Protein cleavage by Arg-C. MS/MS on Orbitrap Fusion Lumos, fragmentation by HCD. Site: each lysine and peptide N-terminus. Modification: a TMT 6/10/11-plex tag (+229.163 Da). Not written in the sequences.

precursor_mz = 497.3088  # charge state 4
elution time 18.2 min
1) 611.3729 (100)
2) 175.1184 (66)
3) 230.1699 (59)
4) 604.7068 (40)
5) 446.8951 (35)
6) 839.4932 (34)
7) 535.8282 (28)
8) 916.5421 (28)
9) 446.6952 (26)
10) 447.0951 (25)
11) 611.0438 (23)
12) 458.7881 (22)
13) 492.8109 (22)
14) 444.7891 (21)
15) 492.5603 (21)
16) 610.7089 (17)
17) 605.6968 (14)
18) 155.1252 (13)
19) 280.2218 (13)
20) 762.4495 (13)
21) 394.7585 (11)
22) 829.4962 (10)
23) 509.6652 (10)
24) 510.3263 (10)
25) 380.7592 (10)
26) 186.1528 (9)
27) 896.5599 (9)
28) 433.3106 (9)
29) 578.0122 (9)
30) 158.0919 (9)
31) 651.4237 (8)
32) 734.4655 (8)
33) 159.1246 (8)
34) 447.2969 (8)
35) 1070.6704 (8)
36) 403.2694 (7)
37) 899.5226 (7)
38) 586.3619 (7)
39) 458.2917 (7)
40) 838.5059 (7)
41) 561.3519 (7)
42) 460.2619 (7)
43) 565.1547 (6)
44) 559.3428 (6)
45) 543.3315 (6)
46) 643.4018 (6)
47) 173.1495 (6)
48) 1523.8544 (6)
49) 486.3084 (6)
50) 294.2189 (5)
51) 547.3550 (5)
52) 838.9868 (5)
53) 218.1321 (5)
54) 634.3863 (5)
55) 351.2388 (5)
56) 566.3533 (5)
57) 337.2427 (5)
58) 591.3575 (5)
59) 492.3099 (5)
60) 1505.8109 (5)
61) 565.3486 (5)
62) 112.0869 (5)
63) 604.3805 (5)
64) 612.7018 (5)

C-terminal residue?
R, that is, arginine.

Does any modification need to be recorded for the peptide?
No modification to report.

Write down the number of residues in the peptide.
The peptide is 12 residues long.

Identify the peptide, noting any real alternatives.
KNSQPGVKVADR
Reliability: high

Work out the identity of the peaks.
R-NH3 immonium (112.09); y1-NH3 (158.09); y1 (175.12); cleaved tag (230.17); b1^2 (294.22); b2^2 (351.24); b3^2 (394.76); b4^2 (458.79); y4 (460.26); precursor-H2O^4 (492.81); b8^3 (509.67); b6^2 (535.83); b10^3 (566.35); y9-NH3^2 (591.36); b11^3 (604.71); y10-H2O^2 (634.39); KVAD internal (643.40); b4-NH3 (899.52); y8 (1070.67)

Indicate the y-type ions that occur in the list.
y1, y4 and y8.

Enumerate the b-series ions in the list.
b1, b2, b3, b4, b6, b8, b10 and b11.